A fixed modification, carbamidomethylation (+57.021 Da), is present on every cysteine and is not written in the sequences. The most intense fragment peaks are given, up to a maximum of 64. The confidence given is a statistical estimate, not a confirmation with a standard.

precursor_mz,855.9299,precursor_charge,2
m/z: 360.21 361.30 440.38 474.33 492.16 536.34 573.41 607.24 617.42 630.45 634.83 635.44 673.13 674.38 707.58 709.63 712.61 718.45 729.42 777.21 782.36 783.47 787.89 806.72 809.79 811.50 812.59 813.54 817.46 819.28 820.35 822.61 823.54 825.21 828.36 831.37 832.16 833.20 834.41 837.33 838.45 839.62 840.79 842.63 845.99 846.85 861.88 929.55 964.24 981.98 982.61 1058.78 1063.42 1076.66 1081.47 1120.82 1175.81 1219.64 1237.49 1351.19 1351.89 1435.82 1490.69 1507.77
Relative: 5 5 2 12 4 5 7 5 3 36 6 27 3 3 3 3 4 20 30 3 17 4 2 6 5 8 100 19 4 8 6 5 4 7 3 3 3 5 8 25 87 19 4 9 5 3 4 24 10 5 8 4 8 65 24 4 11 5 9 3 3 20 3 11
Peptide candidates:
- CDPYVFSIVGVNGVGK | very high, 99%
Elemental formula: C77H119N19O23S
Error: +0.3 ppm
Intensity explained: 48%
Cleavages seen: 11 of 15
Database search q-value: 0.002
From protein: Signal recognition particle receptor subunit alpha homolog (SRP101, P32916)
Organism: Saccharomyces cerevisiae
Neutral mass: 1709.845 Da
Peak identities: y(4) = 360.21, y(5) = 474.33, b(4) = 536.34, y(6) = 573.41, a(5) = 607.24, b(5)-H2O = 617.42, y(7) = 630.45, b(5) = 635.44, y(14)^2 = 718.45, y(8) = 729.42, b(6) = 782.36, b(6)+i = 783.47, y(9) = 842.63, y(10) = 929.55, b(8) = 982.61, y(11)-H2O = 1058.78, b(9)-H2O = 1063.42, y(11) = 1076.66, b(9) = 1081.47, y(12) = 1175.81, b(11)-H2O = 1219.64, b(11) = 1237.49, y(14) = 1435.82, b(14)-NH3 = 1490.69, b(14) = 1507.77

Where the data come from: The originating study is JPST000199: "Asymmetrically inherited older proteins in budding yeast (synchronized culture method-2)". This one is from Saccharomyces cerevisiae. The sample: run type: fraction series; material: mother cells; time: one synchronized cell cycle from virgin G1 cells; fraction: 7. Proteolysis: trypsin. The instrument used was LTQ Orbitrap. Fragment m/z values are accurate only to about 0.5.